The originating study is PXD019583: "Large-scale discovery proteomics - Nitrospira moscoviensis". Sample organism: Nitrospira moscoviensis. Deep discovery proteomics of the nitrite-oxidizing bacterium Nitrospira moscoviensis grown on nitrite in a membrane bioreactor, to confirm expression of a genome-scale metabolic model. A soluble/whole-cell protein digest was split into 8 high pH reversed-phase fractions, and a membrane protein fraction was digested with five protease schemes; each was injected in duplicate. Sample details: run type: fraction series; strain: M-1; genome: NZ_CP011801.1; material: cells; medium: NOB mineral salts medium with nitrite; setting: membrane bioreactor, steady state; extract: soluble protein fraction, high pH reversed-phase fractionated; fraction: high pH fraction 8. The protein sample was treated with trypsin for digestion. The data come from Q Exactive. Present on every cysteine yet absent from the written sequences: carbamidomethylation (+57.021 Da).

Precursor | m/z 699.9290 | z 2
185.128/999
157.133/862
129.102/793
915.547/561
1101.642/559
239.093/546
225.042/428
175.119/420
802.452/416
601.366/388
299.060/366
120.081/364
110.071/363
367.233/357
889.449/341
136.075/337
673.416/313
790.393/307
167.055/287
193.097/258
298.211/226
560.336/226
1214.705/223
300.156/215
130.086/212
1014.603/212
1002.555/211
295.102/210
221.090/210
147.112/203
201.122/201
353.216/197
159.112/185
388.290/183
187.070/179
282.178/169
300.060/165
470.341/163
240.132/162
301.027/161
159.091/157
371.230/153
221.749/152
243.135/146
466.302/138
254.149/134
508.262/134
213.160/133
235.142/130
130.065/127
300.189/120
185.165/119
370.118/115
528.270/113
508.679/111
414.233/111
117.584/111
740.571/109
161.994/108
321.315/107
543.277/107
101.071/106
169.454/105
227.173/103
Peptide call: ALLSVIELGDKLK
Assignment confidence: very strong
Elemental formula: C64H115N15O19; Precursor mass error: -4.2 ppm; Intensity explained: 44%; Bond coverage: 9 of 12; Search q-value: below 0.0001; Source protein: Dihydrolipoyl dehydrogenase (lpd, A0A0K2GBB3); Residues: 52-64; Measured neutral mass: 1397.843 Da
Fragment ions: y(1)-H2O (129.10) | y(1)-NH3 (130.09) | y(1) (147.11) | a(2) (157.13) | b(2) (185.13) | internal LSV-H2O (282.18) | b(3) (298.21) | internal ELG (300.16) | internal LSV (300.19) | b(4)-H2O (367.23) | y(3) (388.29) | internal LGDK (414.23) | b(5)-H2O (466.30) | y(5) (560.34) | y(6) (673.42) | y(7) (802.45) | y(8) (915.55) | y(9) (1014.60) | y(10) (1101.64) | y(11) (1214.71)